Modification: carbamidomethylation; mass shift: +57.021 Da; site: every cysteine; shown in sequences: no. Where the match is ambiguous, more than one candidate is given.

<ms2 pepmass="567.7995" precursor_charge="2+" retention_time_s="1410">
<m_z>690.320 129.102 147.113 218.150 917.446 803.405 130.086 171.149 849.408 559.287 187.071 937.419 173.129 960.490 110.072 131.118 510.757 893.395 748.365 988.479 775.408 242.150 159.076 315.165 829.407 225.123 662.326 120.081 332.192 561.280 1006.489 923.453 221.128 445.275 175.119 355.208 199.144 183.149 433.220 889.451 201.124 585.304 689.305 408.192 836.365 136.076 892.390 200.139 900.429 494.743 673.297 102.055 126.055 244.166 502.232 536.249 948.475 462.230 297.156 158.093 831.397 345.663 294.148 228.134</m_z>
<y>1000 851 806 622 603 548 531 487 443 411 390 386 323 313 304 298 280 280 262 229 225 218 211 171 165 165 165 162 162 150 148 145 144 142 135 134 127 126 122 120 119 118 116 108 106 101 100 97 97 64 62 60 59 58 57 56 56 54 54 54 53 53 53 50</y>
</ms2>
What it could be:
1. RFEQEINAK (confidence 0.99)
Molecular formula: C49H79N15O16
Calculated mass: 1133.5829 Da
Mass error: +1.3 ppm
Bond coverage: 6 of 8
Organism: Homo sapiens
Measured neutral mass: 1133.584 Da
Order not shown by the fragments: R1-E3
Marked peaks: 690.320 -> b5 | 129.102 -> y1-H2O | 147.113 -> y1 | 218.150 -> y2 | 917.446 -> b7 | 803.405 -> b6 | 130.086 -> y1-NH3 | 559.287 -> p-NH3++ | 960.490 -> y8-H2O | 988.479 -> b8 | 775.408 -> a6 | 315.165 -> y3-NH3 | 662.326 -> a5 | 120.081 -> Imm-F | 332.192 -> y3 | 561.280 -> b4 | 445.275 -> y4 | 433.220 -> b3 | 889.451 -> a7 | 201.124 -> y2-NH3 | 200.139 -> y2-H2O | 900.429 -> b7-NH3 | 494.743 -> b8++ | 673.297 -> b5-NH3 | 102.055 -> Imm-E | 345.663 -> b5++ | 228.134 -> int. IN

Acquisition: Taxonomy: Homo sapiens. Label-free proteomic comparison of the two craniopharyngioma subtypes, adamantinomatous (ACP) and papillary (PCP), using frozen tumor tissue. Six ACP and six PCP tumors were each analysed by single-run LC-MS/MS to find subtype-associated protein changes. Conditions of this sample: material: tumor tissue; clinical group: papillary craniopharyngioma. For digestion, trypsin was used. Acquisition details: instrument Q Exactive Plus, fragmentation HCD.